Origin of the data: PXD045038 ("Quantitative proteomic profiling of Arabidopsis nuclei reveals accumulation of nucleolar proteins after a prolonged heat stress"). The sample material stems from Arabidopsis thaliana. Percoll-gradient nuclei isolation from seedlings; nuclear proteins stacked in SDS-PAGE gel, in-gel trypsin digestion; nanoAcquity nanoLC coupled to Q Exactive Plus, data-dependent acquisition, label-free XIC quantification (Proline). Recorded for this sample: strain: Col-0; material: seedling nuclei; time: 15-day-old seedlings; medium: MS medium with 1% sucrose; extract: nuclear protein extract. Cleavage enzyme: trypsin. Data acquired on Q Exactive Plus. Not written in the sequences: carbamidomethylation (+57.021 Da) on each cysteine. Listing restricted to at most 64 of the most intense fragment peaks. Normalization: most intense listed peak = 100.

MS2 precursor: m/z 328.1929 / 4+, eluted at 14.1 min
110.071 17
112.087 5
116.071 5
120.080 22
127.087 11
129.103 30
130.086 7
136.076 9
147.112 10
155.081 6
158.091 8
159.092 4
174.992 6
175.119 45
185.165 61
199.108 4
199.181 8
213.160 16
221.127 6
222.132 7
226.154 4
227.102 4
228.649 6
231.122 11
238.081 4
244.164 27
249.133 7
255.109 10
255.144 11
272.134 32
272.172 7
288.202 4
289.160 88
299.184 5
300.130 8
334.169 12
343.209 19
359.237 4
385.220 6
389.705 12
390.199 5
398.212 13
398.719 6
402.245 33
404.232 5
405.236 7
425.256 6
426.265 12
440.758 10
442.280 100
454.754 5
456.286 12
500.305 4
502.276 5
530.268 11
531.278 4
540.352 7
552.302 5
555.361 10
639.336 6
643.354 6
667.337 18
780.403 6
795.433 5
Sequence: KHFRPELLNR
Confidence in the match: 90%
PTMs: none; Precursor error: +0.8 ppm; Explained intensity: 37%; Cleavages seen: 4 of 9
Peaks accounted for: 175.119 = y1 | 289.160 = y2 | 402.245 = y3 | 795.433 = b6 | 398.212 = b6(2+) | 454.754 = b7(2+) | 158.091 = y1-17 | 272.134 = y2-17 | 385.220 = y3-17 | 440.758 = y7-17(2+) | 249.133 = b2-17 | 552.302 = b4-17 | 389.705 = b6-17(2+) | 530.268 = int FRPE | 110.071 = H immonium | 112.087 = R-17 immonium | 120.080 = F immonium